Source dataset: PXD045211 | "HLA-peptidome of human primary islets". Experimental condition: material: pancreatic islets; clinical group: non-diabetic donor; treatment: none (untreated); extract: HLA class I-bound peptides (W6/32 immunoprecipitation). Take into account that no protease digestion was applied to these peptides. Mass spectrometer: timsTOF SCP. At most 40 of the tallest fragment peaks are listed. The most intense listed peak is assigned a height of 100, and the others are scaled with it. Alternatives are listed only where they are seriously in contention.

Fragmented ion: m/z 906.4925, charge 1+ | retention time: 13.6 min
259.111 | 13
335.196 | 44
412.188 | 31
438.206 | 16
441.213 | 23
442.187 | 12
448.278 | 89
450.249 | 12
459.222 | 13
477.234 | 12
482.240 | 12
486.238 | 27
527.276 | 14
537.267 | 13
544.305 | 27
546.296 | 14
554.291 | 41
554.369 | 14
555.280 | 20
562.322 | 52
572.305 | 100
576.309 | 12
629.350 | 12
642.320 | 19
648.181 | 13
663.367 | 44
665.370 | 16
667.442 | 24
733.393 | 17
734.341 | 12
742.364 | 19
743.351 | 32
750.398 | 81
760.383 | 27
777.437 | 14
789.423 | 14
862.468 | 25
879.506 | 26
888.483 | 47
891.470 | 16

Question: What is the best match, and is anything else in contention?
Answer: {"GVSTNISTK": "very strong, 99%"}

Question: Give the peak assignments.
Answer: 572.305 = b6; 448.278 = y4; 750.398 = y7; 562.322 = y5; 888.483 = prec-H2O; 663.367 = y6; 335.196 = y3; 554.291 = b6-H2O; 743.351 = b8-NH3; 544.305 = y5-H2O; 760.383 = b8; 441.213 = b5-H2O; 555.280 = b6-NH3; 642.320 = b7-NH3; 742.364 = b8-H2O; 459.222 = b5; 442.187 = b5-NH3

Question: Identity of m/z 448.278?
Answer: mz=448.278; ion=y4; description=the last 4 residues (ISTK), charge 1+